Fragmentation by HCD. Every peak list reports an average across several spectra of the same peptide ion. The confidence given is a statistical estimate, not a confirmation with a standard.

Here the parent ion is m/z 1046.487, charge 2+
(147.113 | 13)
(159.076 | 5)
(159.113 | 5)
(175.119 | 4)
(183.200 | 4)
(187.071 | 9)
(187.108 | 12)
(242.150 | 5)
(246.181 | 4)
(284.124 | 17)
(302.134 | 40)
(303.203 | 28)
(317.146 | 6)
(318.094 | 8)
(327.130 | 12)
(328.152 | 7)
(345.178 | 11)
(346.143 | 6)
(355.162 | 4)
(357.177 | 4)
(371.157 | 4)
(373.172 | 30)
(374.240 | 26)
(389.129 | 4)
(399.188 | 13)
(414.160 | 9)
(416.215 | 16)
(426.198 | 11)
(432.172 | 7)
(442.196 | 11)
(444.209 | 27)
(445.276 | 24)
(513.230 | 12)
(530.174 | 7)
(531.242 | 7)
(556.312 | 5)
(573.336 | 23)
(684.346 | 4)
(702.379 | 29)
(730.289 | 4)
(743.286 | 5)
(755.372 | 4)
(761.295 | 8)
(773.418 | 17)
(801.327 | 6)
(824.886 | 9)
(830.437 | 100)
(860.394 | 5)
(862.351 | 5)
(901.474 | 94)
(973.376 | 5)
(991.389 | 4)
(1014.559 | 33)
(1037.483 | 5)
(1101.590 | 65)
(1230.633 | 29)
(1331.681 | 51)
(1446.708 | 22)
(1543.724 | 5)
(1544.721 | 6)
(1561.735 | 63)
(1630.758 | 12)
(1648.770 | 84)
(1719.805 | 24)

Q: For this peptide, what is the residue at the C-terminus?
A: It is lysine (K).

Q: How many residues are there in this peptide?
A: It has 22 residues.

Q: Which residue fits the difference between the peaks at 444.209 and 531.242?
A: Gap 87.033: serine (S), residue mass 87.032.

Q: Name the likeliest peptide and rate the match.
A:
1. VSDAASN[Deamidated]DTESLAGAEQAAGVK [0.99]

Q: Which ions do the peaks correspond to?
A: [(830.437, "y9"), (901.474, "y10"), (1648.770, "y17"), (1101.590, "y12"), (1561.735, "y16"), (1331.681, "y14"), (302.134, "b3"), (1014.559, "y11"), (373.172, "b4"), (702.379, "y7"), (1230.633, "y13"), (303.203, "y3"), (444.209, "b5"), (374.240, "y4"), (445.276, "y5"), (1719.805, "y18"), (573.336, "y6"), (1446.708, "y15"), (773.418, "y8"), (284.124, "b3-H2O"), (416.215, "a5"), (147.113, "y1"), (513.230, "b6-H2O"), (187.108, "b2"), (1630.758, "y17-H2O"), (345.178, "a4"), (426.198, "b5-H2O"), (824.886, "y17++"), (187.071, "int. DA"), (318.094, "int. SN[Deamidated]D"), (761.295, "b8"), (531.242, "b6"), (1544.721, "y16-NH3"), (159.113, "a2"), (1543.724, "y16-H2O"), (159.076, "int. AS"), (743.286, "b8-H2O"), (556.312, "y6-NH3"), (242.150, "int. LAG"), (1037.483, "parent-H2O++"), (862.351, "b9"), (973.376, "b10-H2O"), (246.181, "y2"), (389.129, "int. ASN[Deamidated]D"), (991.389, "b10"), (355.162, "b4-H2O")]

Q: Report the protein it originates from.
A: Periplasmic chaperone PpiD (ppiD, P0ADY1), residues 391 to 412.

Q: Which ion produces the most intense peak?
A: The peak at m/z 830.437 is y9: the last 9 residues (GAEQAAGVK), charge 1+.

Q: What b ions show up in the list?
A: b2, b3, b4, b5, b6, b8, b9 and b10.